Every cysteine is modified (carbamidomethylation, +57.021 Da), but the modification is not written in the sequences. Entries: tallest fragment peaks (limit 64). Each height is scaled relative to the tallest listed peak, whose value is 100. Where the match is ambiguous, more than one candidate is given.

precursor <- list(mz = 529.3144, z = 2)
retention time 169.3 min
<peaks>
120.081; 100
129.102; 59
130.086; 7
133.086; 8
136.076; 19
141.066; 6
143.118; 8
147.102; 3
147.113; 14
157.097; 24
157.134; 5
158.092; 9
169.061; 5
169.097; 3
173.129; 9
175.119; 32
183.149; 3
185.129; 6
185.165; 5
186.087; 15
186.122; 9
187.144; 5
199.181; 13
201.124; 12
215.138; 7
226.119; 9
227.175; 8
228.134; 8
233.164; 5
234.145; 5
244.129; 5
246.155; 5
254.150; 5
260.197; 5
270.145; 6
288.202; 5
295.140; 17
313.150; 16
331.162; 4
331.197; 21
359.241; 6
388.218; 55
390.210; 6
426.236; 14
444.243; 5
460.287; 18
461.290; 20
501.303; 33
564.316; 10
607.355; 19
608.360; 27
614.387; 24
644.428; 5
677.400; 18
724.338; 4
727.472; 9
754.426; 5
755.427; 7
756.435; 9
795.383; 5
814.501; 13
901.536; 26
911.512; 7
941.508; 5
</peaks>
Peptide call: [+43.0058]-LSSLIIGPSK [confident, 99%]
Modified residues: carbamylation on the N-terminus | Formula: C47H84N12O15 | Error: -3.5 ppm | Explained intensity: 46% | Bonds covered: 9 of 9 | From protein: La-related protein 4B (LARP4B, Q92615)
Identified fragments:
ion	m/z
y1	147.113
y2	234.145
y3	331.197
y4	388.218
y5	501.303
y6	614.387
y7	727.472
y8	814.501
y9	901.536
b1	157.097
b2	244.129
b3	331.162
b4	444.243
b9	911.512
y1-NH3	130.086
b2-H2O	226.119
b3-H2O	313.150
b4-H2O	426.236
a1	129.102
internal-SL-CO	173.129
internal-LI-CO	199.181
internal-SL	201.124
internal-LI	227.175

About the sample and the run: In terms of species, the sample is from Homo sapiens. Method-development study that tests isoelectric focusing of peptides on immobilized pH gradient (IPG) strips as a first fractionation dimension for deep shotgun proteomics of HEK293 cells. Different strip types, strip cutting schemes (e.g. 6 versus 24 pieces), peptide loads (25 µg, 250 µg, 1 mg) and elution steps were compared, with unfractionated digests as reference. Conditions of this sample: run type: fraction series; strain: HEK293; material: cells; dose: 250 µg peptide; fraction: 05. Proteins were proteolysed with trypsin. Peptides were fragmented with HCD.